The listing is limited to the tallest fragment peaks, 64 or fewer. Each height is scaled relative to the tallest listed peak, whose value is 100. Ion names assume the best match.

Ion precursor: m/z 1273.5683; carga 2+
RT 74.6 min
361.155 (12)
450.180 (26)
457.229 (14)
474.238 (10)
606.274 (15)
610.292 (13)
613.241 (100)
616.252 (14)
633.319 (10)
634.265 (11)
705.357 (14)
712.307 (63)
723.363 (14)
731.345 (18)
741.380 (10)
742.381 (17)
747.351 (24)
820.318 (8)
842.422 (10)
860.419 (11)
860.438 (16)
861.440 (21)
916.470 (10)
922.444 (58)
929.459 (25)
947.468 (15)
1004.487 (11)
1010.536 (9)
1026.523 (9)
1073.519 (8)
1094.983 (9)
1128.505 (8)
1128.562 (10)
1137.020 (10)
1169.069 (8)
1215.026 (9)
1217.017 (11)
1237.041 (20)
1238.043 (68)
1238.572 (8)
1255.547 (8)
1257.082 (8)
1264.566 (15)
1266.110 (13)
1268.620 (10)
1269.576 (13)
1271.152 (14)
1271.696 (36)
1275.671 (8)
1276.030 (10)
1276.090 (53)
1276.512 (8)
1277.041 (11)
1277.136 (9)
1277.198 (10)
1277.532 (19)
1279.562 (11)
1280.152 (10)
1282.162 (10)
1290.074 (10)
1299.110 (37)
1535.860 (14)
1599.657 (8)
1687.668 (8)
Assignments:
450.180 → y(3) +C(cam)DR
613.241 → y(4) +Y
712.307 → y(5) +V
922.444 → y(7) +PI
1599.657 → y(14)
1137.020 → y(20)^2
1217.017 → y(21)^2 +C(cam)
361.155 → b(3) +IC(cam)S
474.238 → b(4) +I
634.265 → b(5) +C(cam)
747.351 → b(6) +L
860.438 → b(7) +L
947.468 → b(8) +S
1004.487 → b(9) +G
1128.505 → y(20)-17^2
616.252 → b(5)-18
842.422 → b(7)-18
929.459 → b(8)-18
1073.519 → b(10)-18
606.274 → a(5)
1264.566 → p-18^2
Potential peptides: {"IC(cam)SIC(cam)LLSGSTDDSDPIVYC(cam)DR": 0.50, "IC(cam)SIC(cam)LISGSTDDSDPIVYC(cam)DR": 0.50}
Observed mass: 2545.122 Da

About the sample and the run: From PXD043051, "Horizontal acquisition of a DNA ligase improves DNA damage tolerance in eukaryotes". Species of origin: Adineta vaga. Soluble protein extraction by Dounce lysis, dialysis, FASP tryptic digestion, nanoUHPLC (C18 25 cm) on timsTOF Pro (Bruker) nanoLC-MS/MS. Sample details: material: whole animal soluble protein extract. Digestion protease: trypsin. Spectrometer: timsTOF Pro.